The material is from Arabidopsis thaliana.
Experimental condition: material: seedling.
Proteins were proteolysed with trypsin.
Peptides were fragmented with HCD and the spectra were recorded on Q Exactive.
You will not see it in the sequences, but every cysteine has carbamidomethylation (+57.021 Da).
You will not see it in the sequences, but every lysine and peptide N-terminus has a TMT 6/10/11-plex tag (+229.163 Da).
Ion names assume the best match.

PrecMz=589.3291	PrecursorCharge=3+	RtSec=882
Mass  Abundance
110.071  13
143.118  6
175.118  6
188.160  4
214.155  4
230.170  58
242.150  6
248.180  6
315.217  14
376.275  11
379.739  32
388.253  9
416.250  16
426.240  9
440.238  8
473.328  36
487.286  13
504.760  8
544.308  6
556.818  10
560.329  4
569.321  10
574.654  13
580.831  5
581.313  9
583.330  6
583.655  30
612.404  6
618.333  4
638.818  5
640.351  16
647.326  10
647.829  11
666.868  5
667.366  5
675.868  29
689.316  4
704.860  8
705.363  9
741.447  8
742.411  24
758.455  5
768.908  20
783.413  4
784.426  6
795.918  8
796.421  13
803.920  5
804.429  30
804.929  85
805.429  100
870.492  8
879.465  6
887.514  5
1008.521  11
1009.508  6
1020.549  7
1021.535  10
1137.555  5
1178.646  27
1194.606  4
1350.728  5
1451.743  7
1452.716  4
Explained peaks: 376.275 -> y1 +K, 473.328 -> y2 +P, 315.217 -> y3^2+ +R, 379.739 -> y4^2+ +E, 887.514 -> y5 +E, 1178.646 -> y8 +PGH, 640.351 -> y9^2+ +T, 1350.728 -> y10 +A, 675.868 -> y10^2+, 416.250 -> b1 +W, 487.286 -> b2 +A, 742.411 -> b5 +TPG, 879.465 -> b6 +H, 440.238 -> b6^2+, 1008.521 -> b7 +E, 504.760 -> b7^2+, 1137.555 -> b8 +E, 647.326 -> b9^2+ +R, 612.404 -> y3-17, 741.447 -> y4-17, 870.492 -> y5-17, 581.313 -> y8-17^2+, 666.868 -> y10-18^2+, 638.818 -> b9-17^2+, 388.253 -> a1, 583.330 -> p-18^3+, 583.655 -> p-17^3+, 110.071 -> Imm-H, 230.170 -> intact tag, 647.829 -> b9^2+ isotope, 667.366 -> y10-18^2+ isotope
Best candidate: WATPGHEERPK (99%)
Elemental formula: C74[13C]8H126N20[15N]2O21 | Error: -1.3 ppm | Intensity explained: 51% | Bond coverage: 9 of 10 | Order taken from the database: P4-G5